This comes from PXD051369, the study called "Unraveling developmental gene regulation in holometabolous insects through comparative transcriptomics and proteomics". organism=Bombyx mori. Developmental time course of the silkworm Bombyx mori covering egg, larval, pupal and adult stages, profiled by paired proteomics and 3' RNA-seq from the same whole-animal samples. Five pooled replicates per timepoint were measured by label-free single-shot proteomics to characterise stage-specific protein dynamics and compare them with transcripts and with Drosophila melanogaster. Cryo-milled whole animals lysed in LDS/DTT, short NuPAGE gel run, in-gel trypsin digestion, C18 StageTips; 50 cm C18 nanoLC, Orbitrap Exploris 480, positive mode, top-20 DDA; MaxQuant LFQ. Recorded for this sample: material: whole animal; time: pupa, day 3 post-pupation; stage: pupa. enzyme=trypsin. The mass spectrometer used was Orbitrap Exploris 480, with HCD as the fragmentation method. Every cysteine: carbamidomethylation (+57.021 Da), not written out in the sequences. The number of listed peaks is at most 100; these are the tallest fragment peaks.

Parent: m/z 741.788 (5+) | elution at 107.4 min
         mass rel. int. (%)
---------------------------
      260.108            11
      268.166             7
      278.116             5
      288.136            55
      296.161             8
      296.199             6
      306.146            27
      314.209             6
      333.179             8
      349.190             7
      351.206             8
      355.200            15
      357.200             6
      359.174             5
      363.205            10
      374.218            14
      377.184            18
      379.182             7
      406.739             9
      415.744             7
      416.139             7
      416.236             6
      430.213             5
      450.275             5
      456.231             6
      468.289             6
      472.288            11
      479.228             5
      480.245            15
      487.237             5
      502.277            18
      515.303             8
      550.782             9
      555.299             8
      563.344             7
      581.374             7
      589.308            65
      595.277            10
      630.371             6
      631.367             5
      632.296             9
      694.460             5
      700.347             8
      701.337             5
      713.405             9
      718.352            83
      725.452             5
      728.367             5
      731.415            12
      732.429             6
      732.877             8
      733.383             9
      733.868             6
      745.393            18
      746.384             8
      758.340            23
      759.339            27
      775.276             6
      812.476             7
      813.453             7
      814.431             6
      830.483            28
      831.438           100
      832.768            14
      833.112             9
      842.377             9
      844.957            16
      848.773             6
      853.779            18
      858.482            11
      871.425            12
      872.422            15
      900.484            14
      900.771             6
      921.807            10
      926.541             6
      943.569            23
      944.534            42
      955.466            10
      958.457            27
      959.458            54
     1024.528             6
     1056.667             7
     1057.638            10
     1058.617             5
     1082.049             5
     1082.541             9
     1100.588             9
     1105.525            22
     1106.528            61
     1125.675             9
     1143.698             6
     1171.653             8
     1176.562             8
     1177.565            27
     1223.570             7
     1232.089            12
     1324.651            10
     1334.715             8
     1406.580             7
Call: AKYPGLTVLLSVGGDADTEEPEKYNLLLESQQAR, probability 99%
Modifications: none
Molecular formula: C163H262N42O56
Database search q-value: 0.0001
Measured neutral mass: 3703.904 Da
What each peak is: {"y_3": 374.218, "y_4": 502.277, "y_5": 589.308, "y_6": 718.352, "y_7": 831.438, "y_8": 944.534, "y_10": 1171.653, "y_11": 1334.715, "y_14(2+)": 844.957, "y_17(2+)": 1024.528, "y_18(2+)": 1082.049, "y_22(2+)": 1232.089, "b_3": 363.205, "b_6": 630.371, "b_7": 731.415, "b_8": 830.483, "b_8(2+)": 415.744, "b_9": 943.569, "b_9(2+)": 472.288, "b_11": 1143.698, "y_6-H2O": 700.347, "y_15-H2O(2+)": 900.484, "y_22-NH3(2+)": 1223.570, "b_7-H2O": 713.405, "b_7-H2O(2+)": 357.200, "b_8-H2O": 812.476, "b_8-NH3": 813.453, "b_8-H2O(2+)": 406.739, "b_9-NH3": 926.541, "b_11-H2O": 1125.675, "b_11-H2O(2+)": 563.344, "internal-PGL": 268.166, "internal-YN": 278.116, "internal-LTV-H2O": 296.199, "internal-LTV": 314.209, "internal-PEK": 355.200, "internal-PGLTVL": 581.374, "internal-PEKYNL": 745.393}
Probable second peptide in the scan: ASFAFSIYDFEGK, 2+, precursor 741.35. Ions: b_3 306.146, y_3 333.179, b_4 377.184, y_4 480.245, y_5 595.277, y_6 758.340, y_7 871.425, y_8 958.457, y_9 1105.525, y_10 1176.562